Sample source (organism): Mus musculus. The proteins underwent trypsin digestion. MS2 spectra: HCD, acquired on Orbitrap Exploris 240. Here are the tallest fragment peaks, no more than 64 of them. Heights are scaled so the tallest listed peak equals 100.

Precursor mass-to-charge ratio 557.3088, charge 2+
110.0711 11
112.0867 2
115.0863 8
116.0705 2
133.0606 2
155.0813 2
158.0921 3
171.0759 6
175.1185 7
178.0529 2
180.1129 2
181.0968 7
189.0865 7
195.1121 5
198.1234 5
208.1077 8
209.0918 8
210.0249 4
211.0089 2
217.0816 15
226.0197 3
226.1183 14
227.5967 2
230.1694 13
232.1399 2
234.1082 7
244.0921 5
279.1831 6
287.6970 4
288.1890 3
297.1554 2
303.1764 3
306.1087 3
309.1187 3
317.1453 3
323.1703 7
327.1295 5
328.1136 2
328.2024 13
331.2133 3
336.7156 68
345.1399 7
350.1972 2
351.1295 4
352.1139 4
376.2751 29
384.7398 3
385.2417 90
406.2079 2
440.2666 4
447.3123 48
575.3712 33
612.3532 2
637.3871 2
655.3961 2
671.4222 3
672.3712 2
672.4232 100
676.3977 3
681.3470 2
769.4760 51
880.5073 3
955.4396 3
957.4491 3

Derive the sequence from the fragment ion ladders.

The 2+ precursor ion, m/z 557.3088, has neutral mass 1112.603 Da.

Here is the y series, read from the C-terminus and starting from water plus a proton (19.018):
y1 376.2751: +357.2573 = K(+229.16)
y2 447.3123: +71.0372 = A
y3 575.3712: +128.0589 = Q
y4 672.4232: +97.0520 = P
y5 769.4760: +97.0528 = P
From the last y ion to the whole peptide (MH+): 344.13 = a stretch that the mass alone does not identify

The b series goes from the N-terminus, and its starting value is a proton (1.007):
b2 217.0816: +216.0743 = tentatively D + T, or E + S, order unknown
b3 345.1399: +128.0583 = Q

Reading, N- to C-terminus: <216.0743>QPPQAK(tmt) (unresolved stretches are given as masses).

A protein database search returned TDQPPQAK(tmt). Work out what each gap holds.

216.0743 Da is TD, whose residues add up to 216.075.
Its calculated mass is 1112.603 Da, and the precursor gives 1112.603.

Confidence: secure
Fragment ions: 189.0865 [a2] | 195.1121 [internal PP] | 198.1234 [internal QP-CO] | 217.0816 [b2] | 226.1183 [internal QP] | 230.1694 [whole tag] | 244.0921 [internal DQ] | 297.1554 [internal PQA] | 317.1453 [a3] | 323.1703 [internal QPP] | 327.1295 [b3-H2O] | 328.1136 [b3-NH3] | 328.2024 [y4-NH3²⁺] | 336.7156 [y4²⁺] | 345.1399 [b3] | 376.2751 [y1] | 385.2417 [y5²⁺] | 447.3123 [y2] | 575.3712 [y3] | 655.3961 [y4-NH3] | 672.4232 [y4] | 769.4760 [y5] | 880.5073 [y6-NH3]